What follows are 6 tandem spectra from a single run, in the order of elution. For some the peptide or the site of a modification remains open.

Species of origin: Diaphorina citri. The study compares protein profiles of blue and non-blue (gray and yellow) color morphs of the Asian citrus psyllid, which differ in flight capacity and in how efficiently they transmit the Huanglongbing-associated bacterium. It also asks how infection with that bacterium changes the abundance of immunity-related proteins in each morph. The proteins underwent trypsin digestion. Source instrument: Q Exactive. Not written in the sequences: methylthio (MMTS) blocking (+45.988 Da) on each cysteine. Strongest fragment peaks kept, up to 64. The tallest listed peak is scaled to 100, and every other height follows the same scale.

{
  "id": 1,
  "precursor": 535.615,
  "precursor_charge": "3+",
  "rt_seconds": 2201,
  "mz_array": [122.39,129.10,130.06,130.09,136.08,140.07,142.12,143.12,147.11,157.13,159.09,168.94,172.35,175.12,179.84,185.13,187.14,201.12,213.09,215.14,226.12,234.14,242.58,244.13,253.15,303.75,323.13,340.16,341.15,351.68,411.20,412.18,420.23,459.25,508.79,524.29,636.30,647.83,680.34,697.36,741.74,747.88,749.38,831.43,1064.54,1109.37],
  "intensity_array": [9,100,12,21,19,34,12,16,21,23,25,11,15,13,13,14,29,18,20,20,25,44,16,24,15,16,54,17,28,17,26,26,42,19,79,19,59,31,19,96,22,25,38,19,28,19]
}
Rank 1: unassigned

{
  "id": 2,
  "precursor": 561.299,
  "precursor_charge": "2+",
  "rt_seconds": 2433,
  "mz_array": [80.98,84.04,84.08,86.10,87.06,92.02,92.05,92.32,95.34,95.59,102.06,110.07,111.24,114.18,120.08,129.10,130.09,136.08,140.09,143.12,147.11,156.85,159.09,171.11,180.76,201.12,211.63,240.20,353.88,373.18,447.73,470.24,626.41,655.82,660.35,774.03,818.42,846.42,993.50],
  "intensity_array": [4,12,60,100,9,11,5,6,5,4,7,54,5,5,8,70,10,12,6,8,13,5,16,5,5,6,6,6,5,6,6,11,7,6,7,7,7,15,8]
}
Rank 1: KFWVGGNWK
Posterior probability: 90%
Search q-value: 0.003
Ions assigned: {"imm K-NH3": 84.08, "imm N": 87.06, "imm F": 120.08, "y1-H2O": 129.10, "y1-NH3": 130.09, "y1": 147.11, "imm W": 159.09, "y6": 660.35, "y7": 846.42, "y8": 993.50}

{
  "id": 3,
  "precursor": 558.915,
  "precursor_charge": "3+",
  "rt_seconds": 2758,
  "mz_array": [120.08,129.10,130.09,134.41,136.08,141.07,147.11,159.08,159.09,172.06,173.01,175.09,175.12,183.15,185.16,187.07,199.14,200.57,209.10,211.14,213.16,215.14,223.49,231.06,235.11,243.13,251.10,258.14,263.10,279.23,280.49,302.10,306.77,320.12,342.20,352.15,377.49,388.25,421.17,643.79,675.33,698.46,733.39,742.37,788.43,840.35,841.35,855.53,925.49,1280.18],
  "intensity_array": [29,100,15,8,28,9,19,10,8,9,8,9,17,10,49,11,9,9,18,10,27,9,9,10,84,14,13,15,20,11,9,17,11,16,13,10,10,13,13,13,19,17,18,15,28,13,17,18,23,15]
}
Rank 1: unknown

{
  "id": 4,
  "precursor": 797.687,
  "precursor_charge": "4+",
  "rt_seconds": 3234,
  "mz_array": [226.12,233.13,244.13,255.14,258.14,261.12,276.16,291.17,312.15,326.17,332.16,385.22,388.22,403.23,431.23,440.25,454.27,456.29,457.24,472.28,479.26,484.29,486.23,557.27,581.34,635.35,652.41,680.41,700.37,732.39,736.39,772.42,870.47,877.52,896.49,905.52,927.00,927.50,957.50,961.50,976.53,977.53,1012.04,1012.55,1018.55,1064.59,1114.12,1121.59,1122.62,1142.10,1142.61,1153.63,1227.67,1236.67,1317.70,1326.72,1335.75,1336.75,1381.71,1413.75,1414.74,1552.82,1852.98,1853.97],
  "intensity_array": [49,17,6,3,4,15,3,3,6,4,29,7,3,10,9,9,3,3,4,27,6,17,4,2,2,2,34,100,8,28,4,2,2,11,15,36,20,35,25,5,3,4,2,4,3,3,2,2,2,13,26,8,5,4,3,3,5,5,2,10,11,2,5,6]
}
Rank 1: no reliable match

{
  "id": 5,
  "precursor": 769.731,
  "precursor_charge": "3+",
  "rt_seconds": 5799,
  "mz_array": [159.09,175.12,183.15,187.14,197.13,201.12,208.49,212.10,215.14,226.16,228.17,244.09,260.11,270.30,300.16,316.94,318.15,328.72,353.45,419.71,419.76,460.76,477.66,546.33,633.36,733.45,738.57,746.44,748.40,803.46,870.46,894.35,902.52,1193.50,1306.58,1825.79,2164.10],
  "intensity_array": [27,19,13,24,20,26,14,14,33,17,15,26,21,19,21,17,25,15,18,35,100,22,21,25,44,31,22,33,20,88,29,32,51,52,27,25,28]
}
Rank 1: unknown

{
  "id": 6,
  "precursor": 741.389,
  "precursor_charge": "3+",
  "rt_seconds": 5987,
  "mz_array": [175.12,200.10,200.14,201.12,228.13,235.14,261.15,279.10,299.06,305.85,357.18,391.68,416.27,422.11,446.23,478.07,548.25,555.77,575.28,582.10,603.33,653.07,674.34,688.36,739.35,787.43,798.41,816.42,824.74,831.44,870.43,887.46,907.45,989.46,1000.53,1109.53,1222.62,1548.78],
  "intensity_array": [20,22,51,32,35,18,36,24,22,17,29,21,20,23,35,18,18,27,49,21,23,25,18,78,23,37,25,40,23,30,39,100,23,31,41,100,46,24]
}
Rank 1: not identified